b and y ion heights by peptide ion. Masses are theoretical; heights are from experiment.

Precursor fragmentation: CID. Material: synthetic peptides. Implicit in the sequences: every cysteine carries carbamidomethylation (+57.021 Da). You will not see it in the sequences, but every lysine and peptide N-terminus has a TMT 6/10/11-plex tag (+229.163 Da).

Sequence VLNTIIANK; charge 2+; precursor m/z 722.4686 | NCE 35
329.2386	46	b_1
376.2757	35	y_1
442.3227	35	b_2
490.3187	37	y_2
556.3656	34	b_3
558.3529	2	y_8^2
561.3558	73	y_3
657.4133	53	b_4
674.4398	100	y_4
770.4974	72	b_5
787.5239	37	y_5
883.5814	52	b_6
888.5716	34	y_6
954.6185	31	b_7
1002.6145	56	y_7
1068.6615	20	b_8
1115.6986	73	y_8

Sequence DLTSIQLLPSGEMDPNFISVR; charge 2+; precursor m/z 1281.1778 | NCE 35
458.2812	3	b_2
474.3035	3	y_4
559.3289	4	b_3
621.3719	1	y_5
632.8032	1	y_11^2
646.3609	7	b_4
676.3192	2	y_12^2
735.4148	2	y_6
759.4450	10	b_5
832.4676	100	y_7
887.5035	25	b_6
947.4945	5	y_8
1000.5876	44	b_7
1002.0170	14	y_18^2
1052.5408	4	y_19^2
1078.5350	6	y_9
1109.0829	3	y_20^2
1113.6716	81	b_8
1207.5776	4	y_10
1210.7245	5	b_9
1264.5990	4	y_11
1297.7565	4	b_10
1351.6311	4	y_12
1448.6838	85	y_13
1483.8206	4	b_12
1561.7679	18	y_14
1614.8611	4	b_13
1674.8519	11	y_15
1729.8879	48	b_14
1802.9105	5	y_16
1915.9946	1	y_17

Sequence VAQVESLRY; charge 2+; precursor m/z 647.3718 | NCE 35
269.6528	1	y_4^2
329.2386	38	b_1
338.1823	4	y_2
400.2757	19	b_2
447.7376	2	y_7^2
451.2664	8	y_3
483.2562	1	y_8^2
528.3343	49	b_3
538.2984	74	y_4
556.8349	100	b_8^2
627.4027	31	b_4
667.3409	11	y_5
756.4453	94	b_5
766.4094	18	y_6
843.4774	32	b_6
894.4680	19	y_7
956.5614	16	b_7
965.5051	89	y_8

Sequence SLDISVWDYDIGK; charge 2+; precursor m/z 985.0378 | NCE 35
317.2022	6	b_1
376.2757	8	y_1
430.2863	10	b_2
433.2972	19	y_2
545.3132	100	b_3
546.3813	81	y_3
658.3973	20	b_4
661.4082	10	y_4
745.4293	34	b_5
824.4716	69	y_5
826.9403	10	y_12^2
844.4977	33	b_6
939.4985	21	y_6
1030.5770	11	b_7
1125.5778	54	y_7
1145.6040	60	b_8
1224.6462	16	y_8
1308.6674	6	b_9
1311.6782	28	y_9
1423.6943	46	b_10
1424.7623	75	y_10
1536.7783	9	b_11
1539.7892	9	y_11
1593.7998	4	b_12
1652.8733	4	y_12